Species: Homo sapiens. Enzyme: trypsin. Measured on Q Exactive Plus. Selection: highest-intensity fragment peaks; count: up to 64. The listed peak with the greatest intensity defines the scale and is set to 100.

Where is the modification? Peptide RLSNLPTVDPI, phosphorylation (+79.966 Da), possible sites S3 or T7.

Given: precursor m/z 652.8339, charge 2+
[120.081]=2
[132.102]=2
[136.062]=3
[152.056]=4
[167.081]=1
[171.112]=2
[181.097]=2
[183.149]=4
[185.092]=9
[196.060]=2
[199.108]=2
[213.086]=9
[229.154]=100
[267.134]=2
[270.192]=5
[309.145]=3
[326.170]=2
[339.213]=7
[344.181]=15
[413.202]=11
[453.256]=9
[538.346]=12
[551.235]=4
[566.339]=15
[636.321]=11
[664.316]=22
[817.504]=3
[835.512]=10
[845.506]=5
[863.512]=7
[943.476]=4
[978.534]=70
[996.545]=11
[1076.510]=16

Take b4 at 551.235 and b5 at 664.316: this evidence fits S3 and not T7. Site: S3. Peptide: RLS[Phospho]NLPTVDPI.

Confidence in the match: firm, 99%
Fragment ions: 132.102 y1 | 171.112 int PT-CO | 181.097 int PT-H2O | 185.092 int DP-CO | 199.108 int PT | 213.086 int DP | 229.154 y2 | 270.192 b2 | 326.170 y3-H2O | 339.213 b3-H3PO4 | 344.181 y3 | 413.202 int PTVD | 453.256 b4-H3PO4 | 551.235 b4 | 566.339 b5-H3PO4 | 636.321 a5 | 664.316 b5 | 863.512 b8-H3PO4 | 943.476 b8-H2O | 978.534 b9-H3PO4 | 1076.510 b9